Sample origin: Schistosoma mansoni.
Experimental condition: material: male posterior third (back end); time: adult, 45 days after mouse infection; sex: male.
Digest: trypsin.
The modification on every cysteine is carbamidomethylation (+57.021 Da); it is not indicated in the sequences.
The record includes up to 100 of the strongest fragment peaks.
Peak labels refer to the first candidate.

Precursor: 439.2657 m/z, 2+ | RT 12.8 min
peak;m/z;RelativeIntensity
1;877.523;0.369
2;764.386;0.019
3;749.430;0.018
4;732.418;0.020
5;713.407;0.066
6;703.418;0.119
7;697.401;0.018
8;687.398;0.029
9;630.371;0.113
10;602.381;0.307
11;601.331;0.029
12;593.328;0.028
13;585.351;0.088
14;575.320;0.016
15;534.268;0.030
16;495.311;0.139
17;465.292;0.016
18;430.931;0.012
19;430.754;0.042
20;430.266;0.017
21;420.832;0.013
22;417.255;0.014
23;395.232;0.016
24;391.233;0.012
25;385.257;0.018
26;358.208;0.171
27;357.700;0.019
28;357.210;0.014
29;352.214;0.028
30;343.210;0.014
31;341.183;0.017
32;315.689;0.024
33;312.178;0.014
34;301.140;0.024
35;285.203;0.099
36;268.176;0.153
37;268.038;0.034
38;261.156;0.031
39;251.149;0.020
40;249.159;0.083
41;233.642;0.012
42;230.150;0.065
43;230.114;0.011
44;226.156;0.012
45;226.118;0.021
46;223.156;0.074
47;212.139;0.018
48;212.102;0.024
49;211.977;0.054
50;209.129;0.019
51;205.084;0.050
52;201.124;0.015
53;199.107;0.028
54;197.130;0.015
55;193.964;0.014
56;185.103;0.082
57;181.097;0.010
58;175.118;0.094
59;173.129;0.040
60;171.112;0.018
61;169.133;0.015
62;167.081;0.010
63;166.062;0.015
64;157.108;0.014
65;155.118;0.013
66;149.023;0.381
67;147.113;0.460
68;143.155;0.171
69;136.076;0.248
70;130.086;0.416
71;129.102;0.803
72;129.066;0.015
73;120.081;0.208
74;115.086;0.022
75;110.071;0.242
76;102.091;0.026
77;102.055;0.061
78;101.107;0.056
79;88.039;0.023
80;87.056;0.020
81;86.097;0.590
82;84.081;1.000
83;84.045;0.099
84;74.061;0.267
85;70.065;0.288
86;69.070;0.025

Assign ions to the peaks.
147.113 -> y1 +K, 395.232 -> y3 +FT, 593.328 -> y5 +PT, 749.430 -> y6 +R, 285.203 -> b2 +KR, 630.371 -> b5 +PTF, 315.689 -> b5^2+, 129.102 -> y1-H2O, 130.086 -> y1-NH3, 230.150 -> y2-H2O, 575.320 -> y5-H2O, 268.176 -> b2-NH3, 465.292 -> b4-H2O, 233.642 -> b4-NH3^2+, 713.407 -> b6-H2O, 357.210 -> b6-H2O^2+, 357.700 -> b6-NH3^2+, 101.107 -> a1, 602.381 -> a5, 430.754 -> prec-NH3^2+, 877.523 -> prec, 70.065 -> P immonium, 74.061 -> T immonium, 84.081 -> K-NH3 immonium, 120.081 -> F immonium

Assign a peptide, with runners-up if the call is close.
KRPTFTK, high, 98%

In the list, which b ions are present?
b2 and b5.

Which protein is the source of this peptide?
Uridylate-specific endoribonuclease (A0A5K4F6U3), residues 90 to 96.